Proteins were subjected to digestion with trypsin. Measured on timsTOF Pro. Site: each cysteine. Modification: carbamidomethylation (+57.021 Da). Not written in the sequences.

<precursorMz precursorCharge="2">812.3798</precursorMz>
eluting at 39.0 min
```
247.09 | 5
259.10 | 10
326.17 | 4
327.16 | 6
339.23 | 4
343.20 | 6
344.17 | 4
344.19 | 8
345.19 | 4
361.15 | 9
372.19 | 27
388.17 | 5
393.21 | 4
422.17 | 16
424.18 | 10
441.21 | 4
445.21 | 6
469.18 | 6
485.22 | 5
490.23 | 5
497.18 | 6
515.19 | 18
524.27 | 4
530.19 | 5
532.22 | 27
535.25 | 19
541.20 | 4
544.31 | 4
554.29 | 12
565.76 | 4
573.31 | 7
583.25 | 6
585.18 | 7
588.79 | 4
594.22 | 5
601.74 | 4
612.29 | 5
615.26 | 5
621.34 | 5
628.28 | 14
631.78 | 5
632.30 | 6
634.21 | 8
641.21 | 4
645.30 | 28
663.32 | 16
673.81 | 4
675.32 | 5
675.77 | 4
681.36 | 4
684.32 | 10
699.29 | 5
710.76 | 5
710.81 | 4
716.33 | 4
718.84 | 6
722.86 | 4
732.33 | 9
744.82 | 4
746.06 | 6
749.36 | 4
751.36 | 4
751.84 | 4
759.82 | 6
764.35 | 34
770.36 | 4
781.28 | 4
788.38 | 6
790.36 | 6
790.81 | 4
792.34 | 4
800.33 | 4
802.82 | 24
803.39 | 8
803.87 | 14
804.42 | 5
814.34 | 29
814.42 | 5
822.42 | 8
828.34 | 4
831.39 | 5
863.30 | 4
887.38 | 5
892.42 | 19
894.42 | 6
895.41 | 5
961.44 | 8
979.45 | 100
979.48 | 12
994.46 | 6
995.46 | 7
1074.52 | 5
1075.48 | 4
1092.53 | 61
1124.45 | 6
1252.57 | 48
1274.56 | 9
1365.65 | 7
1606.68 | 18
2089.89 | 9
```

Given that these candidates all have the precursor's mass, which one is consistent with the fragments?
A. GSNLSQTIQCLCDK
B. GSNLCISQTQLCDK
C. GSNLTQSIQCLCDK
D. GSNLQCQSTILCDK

Option B. Matches (b and y ions) = 6 for A, 16 for B, 6 for C and 6 for D.

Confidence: firm, 99%
Assigned peaks:
y(8)+ 979.45
y(9)+ 1092.53
y(10)+ 1252.57
y(6)+ 764.35
b(6)+ 645.30
b(4)+ 372.19
b(5)+ 532.22
y(7)+ 892.42
y(4)+ 535.25
b(5)-NH3+ 515.19
y(3)+ 422.17
y(5)+ 663.32
b(6)-NH3+ 628.28
p-NH3++ 803.87
b(3)+ 259.10
b(7)+ 732.33
a(4)+ 344.19
b(9)+ 961.44
y(11)+ 1365.65
int(TQL) 343.20
int(NLC) 388.17
y(8)++ 490.23
y(9)-H2O+ 1074.52